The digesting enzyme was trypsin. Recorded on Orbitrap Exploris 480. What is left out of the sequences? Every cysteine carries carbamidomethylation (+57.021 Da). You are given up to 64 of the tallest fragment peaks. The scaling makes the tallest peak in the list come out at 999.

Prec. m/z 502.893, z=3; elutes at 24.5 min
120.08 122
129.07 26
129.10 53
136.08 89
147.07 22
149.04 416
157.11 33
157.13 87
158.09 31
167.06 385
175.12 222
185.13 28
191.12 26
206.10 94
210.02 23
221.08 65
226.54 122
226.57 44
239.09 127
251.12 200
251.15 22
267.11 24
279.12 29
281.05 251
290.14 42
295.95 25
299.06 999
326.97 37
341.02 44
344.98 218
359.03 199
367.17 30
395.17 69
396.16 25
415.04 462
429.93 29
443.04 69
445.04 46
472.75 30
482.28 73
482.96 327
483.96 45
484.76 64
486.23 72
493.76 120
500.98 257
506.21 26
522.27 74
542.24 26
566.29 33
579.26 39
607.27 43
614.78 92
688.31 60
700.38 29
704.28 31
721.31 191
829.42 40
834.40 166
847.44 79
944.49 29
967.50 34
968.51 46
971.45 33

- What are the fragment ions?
  120.08 (Imm-F); 157.11 (y1-H2O+); 158.09 (y1-NH3+); 175.12 (y1+); 251.12 (a2+); 279.12 (b2+); 290.14 (y2+); 395.17 (int(AGEH)); 486.23 (y8++); 506.21 (y4+); 542.24 (y9-NH3++); 579.26 (y10++); 607.27 (y5+); 614.78 (y11++); 688.31 (y12++); 704.28 (y6-NH3+); 721.31 (y6+); 834.40 (y7+); 971.45 (y8+)

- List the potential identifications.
  - MFAGEHINTSEDR | 0.99